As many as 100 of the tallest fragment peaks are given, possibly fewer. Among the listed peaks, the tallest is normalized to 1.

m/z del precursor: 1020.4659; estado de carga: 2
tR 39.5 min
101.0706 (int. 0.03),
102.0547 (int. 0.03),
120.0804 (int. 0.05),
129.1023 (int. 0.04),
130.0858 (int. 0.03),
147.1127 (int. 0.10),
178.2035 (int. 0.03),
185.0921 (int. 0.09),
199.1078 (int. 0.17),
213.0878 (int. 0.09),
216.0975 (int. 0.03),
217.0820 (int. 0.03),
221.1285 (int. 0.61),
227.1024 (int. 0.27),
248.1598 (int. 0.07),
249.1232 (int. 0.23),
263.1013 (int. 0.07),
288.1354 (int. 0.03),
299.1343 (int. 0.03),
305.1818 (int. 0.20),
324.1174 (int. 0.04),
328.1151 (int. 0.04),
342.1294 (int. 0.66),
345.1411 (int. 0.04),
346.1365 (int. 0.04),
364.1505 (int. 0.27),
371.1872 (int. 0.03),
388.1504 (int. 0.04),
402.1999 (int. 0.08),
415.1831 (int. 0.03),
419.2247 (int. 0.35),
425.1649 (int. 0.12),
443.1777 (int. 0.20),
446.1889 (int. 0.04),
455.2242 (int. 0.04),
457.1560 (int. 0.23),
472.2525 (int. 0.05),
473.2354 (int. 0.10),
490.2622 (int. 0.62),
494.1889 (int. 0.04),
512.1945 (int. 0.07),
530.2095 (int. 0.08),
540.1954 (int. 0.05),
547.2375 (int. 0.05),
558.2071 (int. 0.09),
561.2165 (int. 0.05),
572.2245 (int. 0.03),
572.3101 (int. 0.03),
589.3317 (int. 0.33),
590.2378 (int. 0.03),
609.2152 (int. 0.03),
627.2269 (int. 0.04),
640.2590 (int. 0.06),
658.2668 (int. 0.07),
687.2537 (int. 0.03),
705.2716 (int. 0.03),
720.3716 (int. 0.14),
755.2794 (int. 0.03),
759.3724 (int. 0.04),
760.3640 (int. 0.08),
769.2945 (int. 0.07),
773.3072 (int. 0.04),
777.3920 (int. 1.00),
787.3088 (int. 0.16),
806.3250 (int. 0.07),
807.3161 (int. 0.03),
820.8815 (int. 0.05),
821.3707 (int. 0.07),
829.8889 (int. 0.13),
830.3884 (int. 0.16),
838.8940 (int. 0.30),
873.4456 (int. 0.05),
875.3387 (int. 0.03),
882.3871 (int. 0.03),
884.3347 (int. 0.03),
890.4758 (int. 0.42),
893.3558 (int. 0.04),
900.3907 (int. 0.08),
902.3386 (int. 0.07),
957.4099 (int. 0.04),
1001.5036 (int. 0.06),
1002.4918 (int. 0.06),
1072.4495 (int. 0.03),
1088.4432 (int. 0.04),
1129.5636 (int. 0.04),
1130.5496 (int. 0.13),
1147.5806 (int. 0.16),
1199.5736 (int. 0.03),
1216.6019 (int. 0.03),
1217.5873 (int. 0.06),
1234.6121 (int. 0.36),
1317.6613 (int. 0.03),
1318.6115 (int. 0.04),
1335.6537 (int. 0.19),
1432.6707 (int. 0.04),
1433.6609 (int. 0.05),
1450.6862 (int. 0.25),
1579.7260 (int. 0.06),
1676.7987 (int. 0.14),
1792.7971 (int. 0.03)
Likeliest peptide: TFDPEDTSQEIGMVANGTK
Confidence: 99%
Modifications: none; Calculated mass: 2038.9154 Da; Error: +0.9 ppm; Neutral mass: 2038.917 Da
Ion assignments: 101.0706: immonium Q; 102.0547: immonium E; 120.0804: immonium F; 129.1023: y1-H2O; 130.0858: y1-NH3; 147.1127: y1; 185.0921: internal DP-CO; 199.1078: internal PE-CO; 213.0878: internal DP; 216.0975: internal SQ; 217.0820: internal DT; 221.1285: a2; 227.1024: internal PE; 248.1598: y2; 249.1232: b2; 263.1013: internal FD; 288.1354: internal GMV; 305.1818: y3; 324.1174: internal DPE-H2O; 342.1294: internal DPE; 345.1411: internal SQE; 346.1365: b3-H2O; 364.1505: b3; 402.1999: y4-NH3; 419.2247: y4; 443.1777: internal PEDT; 446.1889: internal TSQE; 457.1560: internal DPED; 472.2525: y5-H2O; 473.2354: y5-NH3; 490.2622: y5; 530.2095: internal PEDTS; 572.3101: y6-NH3; 589.3317: y6; 658.2668: internal PEDTSQ; 705.2716: b6; 720.3716: y7; 760.3640: y8-NH3; 777.3920: y8; 806.3250: b7; 829.8889: y16-H2O^2; 830.3884: y16-NH3^2; 838.8940: y16^2; 873.4456: y9-NH3; 875.3387: b8-H2O; 890.4758: y9; 893.3558: b8; 1001.5036: y10-H2O; 1002.4918: y10-NH3; 1129.5636: y11-H2O; 1130.5496: y11-NH3; 1147.5806: y11; 1216.6019: y12-H2O; 1217.5873: y12-NH3; 1234.6121: y12; 1335.6537: y13; 1432.6707: y14-H2O; 1433.6609: y14-NH3; 1450.6862: y14; 1579.7260: y15

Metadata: Sample details: run type: standard. Fragmented using HCD. Source: synthetic peptides.